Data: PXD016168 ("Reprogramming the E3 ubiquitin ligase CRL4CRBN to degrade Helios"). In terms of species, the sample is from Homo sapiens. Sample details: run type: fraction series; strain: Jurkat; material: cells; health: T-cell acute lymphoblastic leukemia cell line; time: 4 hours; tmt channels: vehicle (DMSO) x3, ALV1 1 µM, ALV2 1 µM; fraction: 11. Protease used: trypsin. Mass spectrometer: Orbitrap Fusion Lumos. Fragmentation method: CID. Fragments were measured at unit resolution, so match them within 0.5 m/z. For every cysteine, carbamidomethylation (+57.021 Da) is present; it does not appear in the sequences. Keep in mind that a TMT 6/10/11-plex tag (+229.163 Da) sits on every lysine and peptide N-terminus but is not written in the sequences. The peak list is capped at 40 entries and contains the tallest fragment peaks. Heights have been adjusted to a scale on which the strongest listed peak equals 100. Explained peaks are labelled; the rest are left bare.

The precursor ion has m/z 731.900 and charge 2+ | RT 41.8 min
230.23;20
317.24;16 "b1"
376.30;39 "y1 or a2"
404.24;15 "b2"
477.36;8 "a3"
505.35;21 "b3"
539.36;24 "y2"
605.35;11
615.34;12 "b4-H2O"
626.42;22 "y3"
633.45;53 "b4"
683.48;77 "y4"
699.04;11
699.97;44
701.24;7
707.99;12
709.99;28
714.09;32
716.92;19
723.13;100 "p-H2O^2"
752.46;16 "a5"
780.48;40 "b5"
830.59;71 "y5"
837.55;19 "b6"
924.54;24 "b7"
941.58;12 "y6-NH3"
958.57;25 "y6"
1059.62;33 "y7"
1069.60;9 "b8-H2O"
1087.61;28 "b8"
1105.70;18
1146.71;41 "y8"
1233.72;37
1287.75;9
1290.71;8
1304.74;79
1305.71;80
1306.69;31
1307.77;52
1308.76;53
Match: SSTQFGSYK
Match confidence: 99%
PTMs: only the fixed ones
Share of listed intensity explained: 56%
Bonds covered: 8 of 8
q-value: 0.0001
Protein match: Guanine nucleotide exchange factor subunit RIC1 (RIC1, Q4ADV7)
Protein positions: 62-70
Stretches of unproven order: none